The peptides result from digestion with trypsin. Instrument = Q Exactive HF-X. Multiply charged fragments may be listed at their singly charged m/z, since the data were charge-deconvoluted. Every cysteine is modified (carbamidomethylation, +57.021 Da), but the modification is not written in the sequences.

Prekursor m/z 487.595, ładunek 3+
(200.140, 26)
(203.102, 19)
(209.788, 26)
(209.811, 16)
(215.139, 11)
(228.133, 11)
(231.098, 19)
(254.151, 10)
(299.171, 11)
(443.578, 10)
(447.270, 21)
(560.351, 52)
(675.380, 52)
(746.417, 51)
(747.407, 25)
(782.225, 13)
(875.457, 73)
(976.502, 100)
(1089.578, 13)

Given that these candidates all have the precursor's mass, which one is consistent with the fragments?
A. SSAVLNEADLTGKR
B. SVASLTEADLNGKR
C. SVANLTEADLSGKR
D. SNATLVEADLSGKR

Final answer: C, SVANLTEADLSGKR. Per candidate, the matched b and y ions number 0 for A, 0 for B, 7 for C and 5 for D.

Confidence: almost certain, 99%
Peak assignments:
y4	447.270
y5	560.351
y6	675.380
y7	746.417
y8	875.457
y9	976.502
y10	1089.578
int NL-CO	200.140
int TE-CO	203.102
int LT	215.139
int NL	228.133
int TE	231.098
int ANL	299.171